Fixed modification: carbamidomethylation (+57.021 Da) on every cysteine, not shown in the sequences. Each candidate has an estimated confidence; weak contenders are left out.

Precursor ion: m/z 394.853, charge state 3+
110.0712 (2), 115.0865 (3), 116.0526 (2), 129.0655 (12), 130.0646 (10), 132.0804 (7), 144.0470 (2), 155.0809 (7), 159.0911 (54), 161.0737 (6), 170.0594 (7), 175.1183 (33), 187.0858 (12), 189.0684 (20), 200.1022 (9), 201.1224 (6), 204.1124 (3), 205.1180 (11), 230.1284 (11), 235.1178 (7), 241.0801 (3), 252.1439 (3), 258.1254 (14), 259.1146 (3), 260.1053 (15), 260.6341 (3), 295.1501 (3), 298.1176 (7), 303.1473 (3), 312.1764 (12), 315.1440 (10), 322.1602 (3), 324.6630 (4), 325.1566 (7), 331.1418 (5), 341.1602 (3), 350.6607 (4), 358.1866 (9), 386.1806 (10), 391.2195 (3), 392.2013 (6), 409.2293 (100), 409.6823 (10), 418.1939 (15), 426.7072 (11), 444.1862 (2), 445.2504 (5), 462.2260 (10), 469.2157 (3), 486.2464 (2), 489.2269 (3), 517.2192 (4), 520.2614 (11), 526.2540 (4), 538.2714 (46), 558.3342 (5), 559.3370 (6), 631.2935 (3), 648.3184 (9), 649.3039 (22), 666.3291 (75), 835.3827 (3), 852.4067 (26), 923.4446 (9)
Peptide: MGAAWQEPHR
Posterior probability: 0.99
Chemical formula: C51H75N17O14S; Bond coverage: 9 of 9; From protein: Zinc finger protein 324B (ZNF324B, Q6AW86); Location: 224-233; Taxon: Homo sapiens
Peak identities: [(175.1183, "y1"), (312.1764, "y2"), (409.2293, "y3"), (205.1180, "y3++"), (538.2714, "y4"), (666.3291, "y5"), (852.4067, "y6"), (426.7072, "y6++"), (923.4446, "y7"), (462.2260, "y7++"), (526.2540, "y9++"), (189.0684, "b2"), (260.1053, "b3"), (331.1418, "b4"), (517.2192, "b5"), (295.1501, "y2-NH3"), (391.2195, "y3-H2O"), (392.2013, "y3-NH3"), (520.2614, "y4-H2O"), (260.6341, "y4-H2O++"), (648.3184, "y5-H2O"), (649.3039, "y5-NH3"), (324.6630, "y5-H2O++"), (325.1566, "y5-NH3++"), (835.3827, "y6-NH3"), (418.1939, "y6-NH3++"), (489.2269, "y8-NH3++"), (161.0737, "a2"), (303.1473, "a4"), (129.0655, "internal GA"), (200.1022, "internal GAA"), (235.1178, "internal PH"), (315.1440, "internal WQ"), (386.1806, "internal AWQ"), (444.1862, "internal WQE"), (110.0712, "imm H"), (159.0911, "imm W")]

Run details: Sample origin: Homo sapiens. The sample was digested using trypsin. Dissociation method: HCD.